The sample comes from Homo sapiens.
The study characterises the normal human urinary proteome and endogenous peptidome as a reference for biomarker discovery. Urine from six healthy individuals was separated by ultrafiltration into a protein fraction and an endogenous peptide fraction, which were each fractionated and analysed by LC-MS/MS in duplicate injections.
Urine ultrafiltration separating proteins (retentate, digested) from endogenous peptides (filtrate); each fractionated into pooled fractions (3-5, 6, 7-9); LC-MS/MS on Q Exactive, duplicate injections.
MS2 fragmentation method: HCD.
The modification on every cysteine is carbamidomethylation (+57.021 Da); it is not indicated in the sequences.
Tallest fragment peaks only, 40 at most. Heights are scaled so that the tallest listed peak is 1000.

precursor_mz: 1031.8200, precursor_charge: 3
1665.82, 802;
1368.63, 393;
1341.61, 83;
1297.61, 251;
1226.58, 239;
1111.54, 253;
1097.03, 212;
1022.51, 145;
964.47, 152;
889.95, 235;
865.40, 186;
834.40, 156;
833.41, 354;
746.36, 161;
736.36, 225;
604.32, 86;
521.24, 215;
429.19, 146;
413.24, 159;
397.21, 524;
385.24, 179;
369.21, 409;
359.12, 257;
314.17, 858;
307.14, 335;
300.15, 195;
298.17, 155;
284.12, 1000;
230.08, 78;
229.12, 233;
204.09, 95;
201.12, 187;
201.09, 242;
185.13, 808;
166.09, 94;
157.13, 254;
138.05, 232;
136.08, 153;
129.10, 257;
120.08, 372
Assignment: IAEVENDEMPADLPSLAADFVESKDVCK isolated at M+1, probability 0.85
Molecular formula: C132H210N32O49S2 | Calculated mass: 3091.4366 Da | Bond coverage: 15 of 27 | Taxon: Homo sapiens | Measured neutral mass: 3092.438 Da (M+1 peak)
Marked peaks: 120.08 (imm. F) | 129.10 (y(1)-H2O) | 157.13 (a(2)) | 185.13 (b(2)) | 201.09 (internal AE) | 201.12 (internal SL) | 229.12 (internal EV) | 230.08 (internal ND) | 284.12 (internal PAD) | 298.17 (internal LPS) | 300.15 (internal AEV) | 307.14 (y(2)) | 314.17 (b(3)) | 359.12 (internal END) | 369.21 (internal PSLA) | 385.24 (a(4)) | 397.21 (internal PADL) | 413.24 (b(4)) | 521.24 (y(4)) | 736.36 (y(6)) | 833.41 (y(15) 2+) | 865.40 (y(7)) | 889.95 (y(16) 2+) | 964.47 (y(8)) | 1022.51 (y(19)-H2O 2+) | 1097.03 (y(20) 2+) | 1111.54 (y(9)) | 1226.58 (y(10)) | 1297.61 (y(11)) | 1368.63 (y(12)) | 1665.82 (y(15))